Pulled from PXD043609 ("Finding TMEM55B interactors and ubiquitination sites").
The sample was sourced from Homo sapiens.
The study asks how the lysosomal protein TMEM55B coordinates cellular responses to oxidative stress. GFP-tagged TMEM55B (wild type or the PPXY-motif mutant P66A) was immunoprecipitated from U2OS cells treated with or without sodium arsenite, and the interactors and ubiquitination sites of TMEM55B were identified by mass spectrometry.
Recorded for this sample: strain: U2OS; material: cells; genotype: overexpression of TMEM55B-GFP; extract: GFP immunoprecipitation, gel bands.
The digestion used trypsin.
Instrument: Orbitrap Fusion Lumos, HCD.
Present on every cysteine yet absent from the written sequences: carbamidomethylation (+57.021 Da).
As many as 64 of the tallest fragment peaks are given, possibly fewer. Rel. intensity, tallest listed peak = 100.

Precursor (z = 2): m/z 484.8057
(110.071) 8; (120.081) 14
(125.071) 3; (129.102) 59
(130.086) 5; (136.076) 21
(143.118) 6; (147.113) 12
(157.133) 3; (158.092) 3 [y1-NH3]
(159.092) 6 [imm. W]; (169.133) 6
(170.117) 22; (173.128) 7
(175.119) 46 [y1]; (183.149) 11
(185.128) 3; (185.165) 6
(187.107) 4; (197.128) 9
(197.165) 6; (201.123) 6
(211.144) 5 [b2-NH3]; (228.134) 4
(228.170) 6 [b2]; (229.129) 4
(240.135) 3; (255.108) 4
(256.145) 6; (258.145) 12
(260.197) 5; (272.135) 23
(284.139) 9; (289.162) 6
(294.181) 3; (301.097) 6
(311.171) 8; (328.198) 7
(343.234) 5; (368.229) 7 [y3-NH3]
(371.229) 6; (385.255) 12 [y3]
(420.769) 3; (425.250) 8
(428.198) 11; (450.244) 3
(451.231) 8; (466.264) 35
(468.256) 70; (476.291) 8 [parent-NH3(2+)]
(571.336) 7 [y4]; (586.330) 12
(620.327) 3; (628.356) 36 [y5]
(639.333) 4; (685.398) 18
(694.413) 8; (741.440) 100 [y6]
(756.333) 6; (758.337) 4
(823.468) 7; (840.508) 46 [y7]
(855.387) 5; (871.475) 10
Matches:
#1 KVLGWPLR, 99%
Modified residues: none
Chemical formula: C47H77N13O9
Calculated mass: 967.5967 Da
Precursor error: +0.1 ppm
Bond coverage: 6 of 7
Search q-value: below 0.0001
Precursor neutral mass: 967.597 Da
Order not shown by the fragments: P6-L7